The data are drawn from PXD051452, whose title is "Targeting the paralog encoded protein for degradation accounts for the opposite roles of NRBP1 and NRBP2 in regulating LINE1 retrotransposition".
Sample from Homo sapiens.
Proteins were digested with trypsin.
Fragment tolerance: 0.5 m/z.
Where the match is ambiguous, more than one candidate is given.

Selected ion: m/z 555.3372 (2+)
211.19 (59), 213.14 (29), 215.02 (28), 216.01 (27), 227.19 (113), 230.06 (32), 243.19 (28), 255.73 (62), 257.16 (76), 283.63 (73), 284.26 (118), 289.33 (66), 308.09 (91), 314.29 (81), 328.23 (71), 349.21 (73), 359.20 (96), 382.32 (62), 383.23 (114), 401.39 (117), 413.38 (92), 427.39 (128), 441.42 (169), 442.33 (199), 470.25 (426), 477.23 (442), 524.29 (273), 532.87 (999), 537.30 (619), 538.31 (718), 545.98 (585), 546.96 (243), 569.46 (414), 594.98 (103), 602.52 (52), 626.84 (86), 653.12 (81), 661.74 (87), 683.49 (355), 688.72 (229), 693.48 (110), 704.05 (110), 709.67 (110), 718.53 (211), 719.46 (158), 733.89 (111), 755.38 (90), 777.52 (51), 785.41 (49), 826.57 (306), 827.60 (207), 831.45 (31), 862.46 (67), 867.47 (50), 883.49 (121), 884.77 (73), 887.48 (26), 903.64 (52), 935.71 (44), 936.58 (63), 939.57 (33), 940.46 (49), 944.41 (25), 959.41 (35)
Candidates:
- GLIE[Methyl]NPALLR: probable, 90%
Modified residues: methylation on E4
Monoisotopic mass: 1108.6604 Da
Mass error: -0.5 ppm
Intensity explained: 30%
Species: Homo sapiens
Observed mass: 1108.660 Da
Identified fragments: 284.26 (b3) | 401.39 (y3) | 427.39 (b4) | 470.25 (y8^2) | 524.29 (b5-NH3) | 545.98 (prec-H2O^2) | 569.46 (y5) | 683.49 (y6) | 826.57 (y7) | 827.60 (y7 13C) | 935.71 (b9) | 939.57 (y8)